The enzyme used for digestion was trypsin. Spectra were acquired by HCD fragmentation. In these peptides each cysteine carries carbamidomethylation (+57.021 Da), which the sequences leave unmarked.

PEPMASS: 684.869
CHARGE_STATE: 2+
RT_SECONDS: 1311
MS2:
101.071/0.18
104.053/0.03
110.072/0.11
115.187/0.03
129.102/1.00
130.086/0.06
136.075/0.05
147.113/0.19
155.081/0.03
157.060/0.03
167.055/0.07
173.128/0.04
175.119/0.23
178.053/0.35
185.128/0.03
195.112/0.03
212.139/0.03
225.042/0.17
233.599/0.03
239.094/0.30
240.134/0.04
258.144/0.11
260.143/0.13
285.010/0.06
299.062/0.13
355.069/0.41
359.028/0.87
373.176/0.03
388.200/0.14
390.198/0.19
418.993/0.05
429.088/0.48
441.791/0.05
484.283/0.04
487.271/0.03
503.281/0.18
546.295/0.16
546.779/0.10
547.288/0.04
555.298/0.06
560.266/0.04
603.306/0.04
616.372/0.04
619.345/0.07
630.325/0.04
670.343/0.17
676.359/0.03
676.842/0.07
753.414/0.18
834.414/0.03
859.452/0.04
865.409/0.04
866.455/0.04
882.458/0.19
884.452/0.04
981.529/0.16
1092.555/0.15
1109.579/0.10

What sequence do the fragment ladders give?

Neutral precursor mass: 1367.723 Da, from m/z 684.869 at charge 2+.

y ladder as read from the C-terminus, with water plus a proton (19.018) as the base:
y1 147.113: +128.095 = K
y3 390.198: +243.085 = perhaps D + Q, or E + N, or G + W (order unknown)
y4 503.281: +113.083 = L/I
y5 616.372: +113.091 = L/I
y6 753.414: +137.042 = H
y7 882.458: +129.044 = E
y8 981.529: +99.071 = V
y9 1109.579: +128.050 = Q
The gap from the last y ion to the whole peptide (MH+) is 259.15, which corresponds to perhaps K + M (order unknown)

Stepping through the b ions from the N-terminus, beginning from a proton (1.007):
b2 260.143: +259.136 = perhaps K + M (order unknown)
b3 388.200: +128.057 = Q
b4 487.271: +99.071 = V
b? 866.455: +379.184 = a gap that this step does not resolve

Reading, N- to C-terminus: [259.136]QVEHLL[243.085]K (unresolved stretches are given as masses). Leu and Ile weigh the same, so both are written L.

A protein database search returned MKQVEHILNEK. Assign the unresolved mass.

The gap of 259.136 is MK, calculated 259.135.
The gap of 243.085 is NE, calculated 243.086.
Its calculated mass is 1367.723 Da, and the precursor gives 1367.723.

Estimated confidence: 99%
Fragment assignments: 101.071 = imm. Q | 104.053 = imm. M | 110.072 = imm. H | 129.102 = y1-H2O | 130.086 = y1-NH3 | 147.113 = y1 | 258.144 = y2-H2O | 260.143 = b2 | 373.176 = y3-NH3 | 388.200 = b3 | 390.198 = y3 | 487.271 = b4 | 503.281 = y4 | 546.295 = y9-H2O^2+ | 546.779 = y9-NH3^2+ | 547.288 = b9^2+ | 555.298 = y9^2+ | 603.306 = b10-NH3^2+ | 616.372 = y5 | 619.345 = y10^2+ | 676.359 = parent-NH3^2+ | 753.414 = y6 | 866.455 = b7 | 882.458 = y7 | 981.529 = y8 | 1092.555 = y9-NH3 | 1109.579 = y9